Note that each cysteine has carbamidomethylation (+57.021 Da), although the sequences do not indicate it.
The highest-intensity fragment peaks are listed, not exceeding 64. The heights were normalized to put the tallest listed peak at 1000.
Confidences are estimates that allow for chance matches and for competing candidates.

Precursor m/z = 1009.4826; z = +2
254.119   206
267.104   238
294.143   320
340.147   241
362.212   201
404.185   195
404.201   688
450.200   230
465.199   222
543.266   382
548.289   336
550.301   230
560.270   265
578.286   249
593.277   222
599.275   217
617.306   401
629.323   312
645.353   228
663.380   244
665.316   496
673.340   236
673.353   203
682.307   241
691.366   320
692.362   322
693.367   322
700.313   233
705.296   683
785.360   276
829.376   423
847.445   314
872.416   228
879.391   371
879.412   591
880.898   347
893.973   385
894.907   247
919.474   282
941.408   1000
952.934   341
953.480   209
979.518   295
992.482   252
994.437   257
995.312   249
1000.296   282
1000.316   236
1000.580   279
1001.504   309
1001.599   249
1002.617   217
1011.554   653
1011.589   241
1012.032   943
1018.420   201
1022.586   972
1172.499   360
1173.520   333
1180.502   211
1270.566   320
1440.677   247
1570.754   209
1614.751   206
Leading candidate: LFTSELGVTEHVEGDPCK [near certain]
Modifications: only the fixed ones
Molecular formula: C87H136N22O31S
Explained intensity: 29%
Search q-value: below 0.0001
Protein: Triple functional domain protein (TRIO, O75962)
Residues: 1537-1554
Order not shown by the fragments: T9-E10, H11-V12, E13-D15, P16-K18
Explained peaks: 404.201 -> y3, 705.296 -> y6, 941.408 -> y8, 1270.566 -> y11, 1440.677 -> y13, 785.360 -> y14^2+, 879.412 -> y16^2+, 952.934 -> y17^2+, 362.212 -> b3, 578.286 -> b5, 691.366 -> b6, 847.445 -> b8, 1614.751 -> b15, 560.270 -> b5-18, 673.353 -> b6-18, 465.199 -> FTSE internal

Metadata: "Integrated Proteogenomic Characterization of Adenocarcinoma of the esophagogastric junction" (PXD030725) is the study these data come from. The sample was obtained from Homo sapiens. Cleaved with trypsin. Spectra were acquired on autoflex.